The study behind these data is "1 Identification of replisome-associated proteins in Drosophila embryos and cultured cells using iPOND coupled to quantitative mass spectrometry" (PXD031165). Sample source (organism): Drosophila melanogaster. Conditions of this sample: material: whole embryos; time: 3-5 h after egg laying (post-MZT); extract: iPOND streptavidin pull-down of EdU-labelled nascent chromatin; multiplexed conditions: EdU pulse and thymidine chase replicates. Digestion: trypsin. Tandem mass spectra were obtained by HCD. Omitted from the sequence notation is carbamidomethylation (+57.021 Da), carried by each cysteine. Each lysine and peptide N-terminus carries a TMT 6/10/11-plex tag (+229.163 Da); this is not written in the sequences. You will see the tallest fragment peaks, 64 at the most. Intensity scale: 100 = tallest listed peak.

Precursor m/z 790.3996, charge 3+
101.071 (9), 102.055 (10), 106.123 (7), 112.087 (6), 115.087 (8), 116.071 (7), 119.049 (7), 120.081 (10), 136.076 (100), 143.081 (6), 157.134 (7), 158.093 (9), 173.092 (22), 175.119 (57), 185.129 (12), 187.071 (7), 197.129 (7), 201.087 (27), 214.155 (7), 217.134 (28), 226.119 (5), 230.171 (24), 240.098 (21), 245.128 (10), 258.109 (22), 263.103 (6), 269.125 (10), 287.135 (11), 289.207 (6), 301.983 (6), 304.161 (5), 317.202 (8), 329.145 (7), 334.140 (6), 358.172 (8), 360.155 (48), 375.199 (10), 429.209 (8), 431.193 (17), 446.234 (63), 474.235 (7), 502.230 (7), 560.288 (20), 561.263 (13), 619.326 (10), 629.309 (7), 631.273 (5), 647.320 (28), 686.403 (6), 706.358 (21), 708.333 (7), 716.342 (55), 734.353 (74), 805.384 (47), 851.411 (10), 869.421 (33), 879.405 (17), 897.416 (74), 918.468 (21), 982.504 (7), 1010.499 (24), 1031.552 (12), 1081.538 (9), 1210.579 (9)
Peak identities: 175.119 y1 | 304.161 y2 | 375.199 y3 | 446.234 y4 | 561.263 y5 | 708.333 y6 | 805.384 y7 | 918.468 y8 | 1031.552 y9 | 317.202 b1 | 560.288 b3 | 647.320 b4 | 734.353 b5 | 897.416 b6 | 1010.499 b7 | 1081.538 b8 | 1210.579 b9 | 158.093 y1-NH3 | 287.135 y2-NH3 | 358.172 y3-NH3 | 429.209 y4-NH3 | 629.309 b4-H2O | 716.342 b5-H2O | 879.405 b6-H2O | 289.207 a1 | 619.326 a4 | 706.358 a5 | 869.421 a6 | 982.504 a7 | 115.087 internal AA-CO | 143.081 internal AA | 157.134 internal LA-CO | 173.092 internal AE-CO | 185.129 internal LA | 187.071 internal DA | 201.087 internal AE | 217.134 internal PF-CO | 240.098 internal EQ-H2O | 245.128 internal PF | 258.109 internal EQ | 263.103 internal FD | 329.145 internal AEQ | 334.140 internal FDA | 360.155 internal PFD | 431.193 internal PFDA | 502.230 internal PFDAA | 631.273 internal PFDAAE | 101.071 Q immonium | 102.055 E immonium | 112.087 R-NH3 immonium | 120.081 F immonium | 136.076 Y immonium | 230.171 tag ion
Match: SENSSYLAEQLLPFDAAER
Reliability: almost certain, 99%
Modified residues: only the fixed ones | Formula: C101[13C]4H162N25[15N]O36 | Monoisotopic mass: 2368.1750 Da | Share of listed intensity explained: 93% | Backbone bonds with an ion: 17 of 18 | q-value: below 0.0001 | Source protein: DNA polymerase epsilon subunit 2 (PolE2, Q9VRQ7)